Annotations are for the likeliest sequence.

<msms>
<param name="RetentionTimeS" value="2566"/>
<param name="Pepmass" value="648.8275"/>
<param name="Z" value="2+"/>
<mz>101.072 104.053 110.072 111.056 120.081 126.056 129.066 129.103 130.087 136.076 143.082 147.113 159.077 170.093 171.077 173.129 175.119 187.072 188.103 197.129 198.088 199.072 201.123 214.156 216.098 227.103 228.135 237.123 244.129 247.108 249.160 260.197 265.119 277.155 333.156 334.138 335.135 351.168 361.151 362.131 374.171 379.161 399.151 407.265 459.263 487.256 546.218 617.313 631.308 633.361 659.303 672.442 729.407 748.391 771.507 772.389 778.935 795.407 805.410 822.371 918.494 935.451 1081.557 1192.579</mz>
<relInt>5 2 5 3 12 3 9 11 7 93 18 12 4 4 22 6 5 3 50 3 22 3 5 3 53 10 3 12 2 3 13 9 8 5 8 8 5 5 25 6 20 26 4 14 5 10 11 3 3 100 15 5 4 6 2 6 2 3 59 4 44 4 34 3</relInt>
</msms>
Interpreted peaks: 147.113 y1; 260.197 y2; 407.265 y3; 633.361 y5; 748.391 y6; 805.410 y7; 918.494 y8; 1081.557 y9; 216.098 b2; 379.161 b3; 129.103 y1-H2O; 130.087 y1-NH3; 198.088 b2-H2O; 199.072 b2-NH3; 361.151 b3-H2O; 362.131 b3-NH3; 188.103 a2; 351.168 a3; 227.103 int PE; 237.123 int TY-CO; 247.108 int TY-H2O; 249.160 int YL-CO; 265.119 int TY; 277.155 int YL; 374.171 int PEF; 399.151 int GDPE; 487.256 int PEFI; 120.081 immonium F; 136.076 immonium Y
Best match: NTYLGDPEFIK
How sure: confident, 99%
Alternative assignments: nothing close
Modifications: none
Molecular formula: C60H89N13O19
Intensity explained: 77%
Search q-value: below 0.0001
From protein: Glutathione hydrolase proenzyme (ggt, A0A6L9JMZ4)
Neutral mass: 1295.640 Da
Stretches of unproven order: N1-T2, P7-E8

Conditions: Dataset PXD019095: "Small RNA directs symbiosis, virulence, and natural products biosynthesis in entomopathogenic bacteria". Sample species: Photorhabdus laumondii. Digestion: trypsin. Source instrument: Q Exactive.